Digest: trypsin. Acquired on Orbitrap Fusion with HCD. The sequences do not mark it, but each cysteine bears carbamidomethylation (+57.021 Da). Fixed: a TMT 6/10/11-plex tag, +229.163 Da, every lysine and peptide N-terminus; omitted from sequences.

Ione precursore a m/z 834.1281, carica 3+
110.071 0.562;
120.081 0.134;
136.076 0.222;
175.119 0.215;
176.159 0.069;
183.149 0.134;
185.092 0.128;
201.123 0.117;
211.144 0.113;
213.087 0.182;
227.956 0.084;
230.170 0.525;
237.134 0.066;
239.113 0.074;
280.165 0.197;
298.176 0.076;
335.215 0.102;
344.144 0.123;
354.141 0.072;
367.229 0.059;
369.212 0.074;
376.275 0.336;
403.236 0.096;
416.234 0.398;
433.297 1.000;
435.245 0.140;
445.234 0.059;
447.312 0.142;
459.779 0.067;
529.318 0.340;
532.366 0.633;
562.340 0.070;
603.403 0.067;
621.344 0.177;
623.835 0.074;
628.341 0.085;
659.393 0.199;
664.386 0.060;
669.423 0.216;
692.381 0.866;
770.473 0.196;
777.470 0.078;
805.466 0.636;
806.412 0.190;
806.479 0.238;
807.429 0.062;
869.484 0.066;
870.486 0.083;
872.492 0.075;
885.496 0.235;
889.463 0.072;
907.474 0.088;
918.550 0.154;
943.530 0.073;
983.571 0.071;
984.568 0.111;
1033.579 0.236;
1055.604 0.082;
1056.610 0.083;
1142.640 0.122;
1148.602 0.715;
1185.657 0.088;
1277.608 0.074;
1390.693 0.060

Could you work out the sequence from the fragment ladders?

The neutral mass calculated from the precursor m/z 834.1281 and charge 3+ is 2499.362 Da.

y ladder, read from the C-terminal end, beginning with water plus a proton (19.018):
y1 376.275: +357.257 = K(+229.16)
y2 433.297: +57.022 = G
y3 532.366: +99.069 = V
y4 669.423: +137.057 = H
y5 770.473: +101.050 = T
y6 885.496: +115.023 = D
y7 984.568: +99.072 = V
y8 1055.604: +71.036 = A
y9 1142.640: +87.036 = S
From the end of the y ladder to the whole peptide (MH+): 1357.73 = residues not identified by this step

Beginning at a proton (1.007), read the b ions from the N-terminus:
b? 416.234: +415.227 = tentatively W, or A + D, or E + G, after taking off the terminal +229.16, order unknown
b? 529.318: +113.084 = L/I
b? 692.381: +163.063 = Y
b? 805.466: +113.085 = L/I
b? 918.550: +113.084 = L/I
b? 1033.579: +115.029 = D
b? 1148.602: +115.023 = D

b 1148.602 plus y 1142.640 differs from the neutral mass plus two protons by 210.14 = tentatively L/I + P, order unknown

So far the sequence reads [415.227]LYLLDD[210.14]SAVDTHVGK, with masses in place of the unread parts. Each L may be isoleucine.

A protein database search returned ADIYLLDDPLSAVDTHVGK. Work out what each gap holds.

415.227 = (+229.16)-AD (calculated 415.227)
210.14 = PL (calculated 210.137)
Peptide mass: 2499.363 Da (calculated).

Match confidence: 99%
Peak labels: 110.071 is H immonium, 136.076 is Y immonium, 183.149 is PL-28 internal, 185.092 is DP-28 internal, 201.123 is LS internal, 211.144 is PL internal, 213.087 is DP internal, 230.170 is cleaved tag, 237.134 is HV internal, 239.113 is TH internal, 280.165 is PLS-18 internal, 298.176 is PLS internal, 335.215 is y4^2, 344.144 is LDD internal, 354.141 is DTH internal, 369.212 is PLSA internal, 376.275 is y1, 416.234 is b2, 433.297 is y2, 529.318 is b3, 532.366 is y3, 664.386 is a4, 669.423 is y4, 692.381 is b4, 770.473 is y5, 777.470 is a5, 805.466 is b5, 885.496 is y6, 918.550 is b6, 984.568 is y7, 1033.579 is b7, 1055.604 is y8, 1056.610 is y8 isotope, 1142.640 is y9, 1148.602 is b8